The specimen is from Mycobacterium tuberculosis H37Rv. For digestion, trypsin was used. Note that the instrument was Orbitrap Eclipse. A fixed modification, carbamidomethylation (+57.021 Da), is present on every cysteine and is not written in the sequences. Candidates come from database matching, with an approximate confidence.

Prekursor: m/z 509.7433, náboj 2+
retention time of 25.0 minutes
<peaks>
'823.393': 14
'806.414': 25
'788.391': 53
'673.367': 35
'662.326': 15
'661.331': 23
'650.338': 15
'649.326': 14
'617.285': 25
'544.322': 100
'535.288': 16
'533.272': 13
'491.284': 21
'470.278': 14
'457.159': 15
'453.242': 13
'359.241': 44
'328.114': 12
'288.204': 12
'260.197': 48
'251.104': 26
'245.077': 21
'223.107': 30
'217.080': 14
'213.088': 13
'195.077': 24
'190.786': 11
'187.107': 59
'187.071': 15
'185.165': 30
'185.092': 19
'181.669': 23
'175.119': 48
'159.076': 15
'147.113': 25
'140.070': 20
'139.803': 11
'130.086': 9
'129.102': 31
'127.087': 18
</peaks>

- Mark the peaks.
  y5 544.32
y7 788.39
y1 175.12
y3 359.24
y6 673.37
b4-H2O 457.16
y4-NH3 470.28
b2-H2O 213.09
b3-H2O 328.11
y2 288.20

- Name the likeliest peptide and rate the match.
  ETDEGQAIR
Posterior probability: 0.99

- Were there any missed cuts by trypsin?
  There are none.